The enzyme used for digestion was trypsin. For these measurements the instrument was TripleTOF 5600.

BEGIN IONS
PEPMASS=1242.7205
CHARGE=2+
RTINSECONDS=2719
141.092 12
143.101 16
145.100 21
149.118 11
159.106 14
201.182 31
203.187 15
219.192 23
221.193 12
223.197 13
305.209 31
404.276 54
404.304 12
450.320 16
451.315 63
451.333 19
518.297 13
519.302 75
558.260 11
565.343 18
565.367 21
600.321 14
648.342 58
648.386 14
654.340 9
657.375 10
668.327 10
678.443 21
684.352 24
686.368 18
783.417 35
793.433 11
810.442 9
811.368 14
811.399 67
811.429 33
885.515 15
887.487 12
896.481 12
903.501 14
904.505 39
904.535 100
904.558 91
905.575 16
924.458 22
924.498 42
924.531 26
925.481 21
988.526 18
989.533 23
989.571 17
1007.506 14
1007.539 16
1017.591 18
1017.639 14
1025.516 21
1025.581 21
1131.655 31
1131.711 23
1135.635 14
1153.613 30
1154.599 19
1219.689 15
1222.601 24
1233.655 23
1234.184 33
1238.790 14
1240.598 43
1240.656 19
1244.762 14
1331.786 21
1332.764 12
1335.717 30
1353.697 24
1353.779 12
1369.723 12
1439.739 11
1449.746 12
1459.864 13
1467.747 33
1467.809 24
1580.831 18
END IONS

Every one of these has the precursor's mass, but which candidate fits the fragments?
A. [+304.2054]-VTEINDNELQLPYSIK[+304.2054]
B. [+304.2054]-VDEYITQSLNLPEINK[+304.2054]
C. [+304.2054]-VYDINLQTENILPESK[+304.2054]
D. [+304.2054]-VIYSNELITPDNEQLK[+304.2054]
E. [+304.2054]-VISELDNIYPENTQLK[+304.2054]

B

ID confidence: high
Ions assigned: whole tag at 305.21; b1 at 404.28; y1 at 451.32; b2 at 519.30; y2 at 565.37; b3 at 648.34; y9-18^2 at 657.38; y3 at 678.44; a4 at 783.42; b4 at 811.40; y5 at 904.54; b5 at 924.50; b6-18 at 1007.54; y6 at 1017.64; y7 at 1131.66; b7 at 1153.61; b8-18 at 1222.60; p-17^2 at 1234.18; b8 at 1240.66; y8 at 1244.76; y9 at 1331.79; b9-18 at 1335.72; b9 at 1353.70; b10-18 at 1449.75; y10 at 1459.86; b10 at 1467.75; b11 at 1580.83